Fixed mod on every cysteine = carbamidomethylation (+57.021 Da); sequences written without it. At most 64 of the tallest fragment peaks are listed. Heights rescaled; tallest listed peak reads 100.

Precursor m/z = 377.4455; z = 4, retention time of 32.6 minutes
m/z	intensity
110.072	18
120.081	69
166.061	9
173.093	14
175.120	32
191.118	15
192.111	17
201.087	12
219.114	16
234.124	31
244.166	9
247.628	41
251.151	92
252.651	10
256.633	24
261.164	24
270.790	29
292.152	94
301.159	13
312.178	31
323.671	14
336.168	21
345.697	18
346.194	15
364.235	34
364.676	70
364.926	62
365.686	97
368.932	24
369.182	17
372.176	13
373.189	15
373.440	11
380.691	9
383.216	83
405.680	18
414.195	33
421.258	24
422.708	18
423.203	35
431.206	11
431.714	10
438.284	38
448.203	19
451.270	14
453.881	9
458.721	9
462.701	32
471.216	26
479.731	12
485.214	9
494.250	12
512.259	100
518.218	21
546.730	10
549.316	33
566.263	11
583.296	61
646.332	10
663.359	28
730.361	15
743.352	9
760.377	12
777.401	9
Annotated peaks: 110.072 immonium H, 120.081 immonium F, 173.093 int AE-CO, 175.120 y1, 191.118 int FA-CO, 192.111 y3(2+), 201.087 int AE, 219.114 int FA, 247.628 y4-H2O(2+), 251.151 b2, 256.633 y4(2+), 292.152 y5(2+), 312.178 y2, 323.671 b6-NH3(2+), 364.235 b3, 365.686 y6(2+), 373.189 p-NH3(4+), 373.440 p-NH3(4+) iso1, 380.691 b7-NH3(2+), 383.216 y3, 414.195 y7-NH3(2+), 421.258 b4, 422.708 y7(2+), 471.216 y8-NH3(2+), 479.731 y8(2+), 494.250 y4-H2O, 512.259 y4, 549.316 b5, 583.296 y5, 646.332 b6-NH3, 663.359 b6, 730.361 y6, 760.377 b7-NH3, 777.401 b7
Match: LHLGQNNFAEAHR, probability 99%
Precursor mass error: +2.7 ppm
Explained intensity: 65%
Cleavages seen: 11 of 12
From protein: Trafficking protein particle complex subunit 12 (TRAPPC12, Q8WVT3)
Residues: 629-641
Neutral mass: 1505.753 Da
Order not shown by the fragments: L1-H2

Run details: The sample comes from Homo sapiens. Frag. method: HCD.